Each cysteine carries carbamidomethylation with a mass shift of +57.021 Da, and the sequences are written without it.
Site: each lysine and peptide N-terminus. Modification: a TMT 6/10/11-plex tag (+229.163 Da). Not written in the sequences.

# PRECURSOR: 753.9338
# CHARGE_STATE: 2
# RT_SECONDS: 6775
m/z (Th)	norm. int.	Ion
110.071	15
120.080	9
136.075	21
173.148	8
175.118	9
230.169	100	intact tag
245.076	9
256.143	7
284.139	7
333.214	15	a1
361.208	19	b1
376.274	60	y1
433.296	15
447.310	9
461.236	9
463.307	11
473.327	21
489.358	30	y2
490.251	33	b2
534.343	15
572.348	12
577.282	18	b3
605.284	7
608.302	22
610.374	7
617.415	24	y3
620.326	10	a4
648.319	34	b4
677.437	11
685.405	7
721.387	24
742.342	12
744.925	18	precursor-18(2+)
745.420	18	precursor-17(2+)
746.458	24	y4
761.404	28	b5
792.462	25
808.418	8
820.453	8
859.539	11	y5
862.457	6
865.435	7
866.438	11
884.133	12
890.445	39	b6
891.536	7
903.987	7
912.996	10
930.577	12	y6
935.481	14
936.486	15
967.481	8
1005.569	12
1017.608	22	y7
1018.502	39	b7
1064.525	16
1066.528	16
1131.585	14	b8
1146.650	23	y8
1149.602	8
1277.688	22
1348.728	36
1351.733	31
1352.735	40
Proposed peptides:
  MESALEQLK, very strong, 99%
Formula: C60[13C]8H117N13[15N]2O20S; Bonds covered: 8 of 8; Protein match: Transaldolase (TALDO1, A0ABI7W701); Position in protein: 11-19; Protein's organism: Felis catus; Observed mass: 1505.853 Da; Residues the ladder does not order: none

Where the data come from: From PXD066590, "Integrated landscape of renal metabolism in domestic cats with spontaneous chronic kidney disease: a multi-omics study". Organism(s): Felis catus. The sample: material: kidney cortex. Cleavage enzyme: trypsin. The instrument was Orbitrap Fusion Lumos.